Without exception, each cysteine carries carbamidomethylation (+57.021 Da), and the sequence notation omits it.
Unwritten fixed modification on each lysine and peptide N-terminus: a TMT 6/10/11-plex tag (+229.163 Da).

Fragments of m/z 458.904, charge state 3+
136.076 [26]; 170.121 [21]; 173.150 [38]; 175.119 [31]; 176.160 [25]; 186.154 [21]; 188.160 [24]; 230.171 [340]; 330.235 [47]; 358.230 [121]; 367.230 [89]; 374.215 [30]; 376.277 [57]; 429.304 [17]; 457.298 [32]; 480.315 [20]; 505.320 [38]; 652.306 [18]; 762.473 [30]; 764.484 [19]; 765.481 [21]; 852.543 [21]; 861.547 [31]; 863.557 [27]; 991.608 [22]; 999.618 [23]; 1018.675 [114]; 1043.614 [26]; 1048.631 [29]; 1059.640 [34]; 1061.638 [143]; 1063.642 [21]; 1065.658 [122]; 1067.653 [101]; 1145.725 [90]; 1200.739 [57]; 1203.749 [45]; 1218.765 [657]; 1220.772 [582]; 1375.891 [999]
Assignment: HLQDYDQAR, 55%; else none of these, 45%
Measured neutral mass: 1373.690 Da
Peak assignments: cleaved tag 230.171, b1 367.230, y1 175.119, y3 374.215, immonium Y 136.076, b2 480.315, y5 652.306

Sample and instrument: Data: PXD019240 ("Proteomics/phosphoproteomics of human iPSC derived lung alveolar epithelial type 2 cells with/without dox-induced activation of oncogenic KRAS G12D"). This sample is of Homo sapiens origin. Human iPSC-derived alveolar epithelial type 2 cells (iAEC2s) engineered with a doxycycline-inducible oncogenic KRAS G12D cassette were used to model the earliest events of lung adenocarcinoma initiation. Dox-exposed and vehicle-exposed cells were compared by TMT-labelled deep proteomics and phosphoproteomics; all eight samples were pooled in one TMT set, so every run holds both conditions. Recorded for this sample: strain: iPSC line with NKX2-1 GFP and SFTPC tdTomato reporters; material: iPSC-derived alveolar epithelial type 2 cells; genotype: doxycycline-inducible KRAS G12D in AAVS1; extract: whole proteome; tmt mix: doxycycline vs vehicle. Digestion: trypsin. Recorded on Q Exactive HF-X. Fragments with a clear isotope pattern were recalculated as singly charged ions.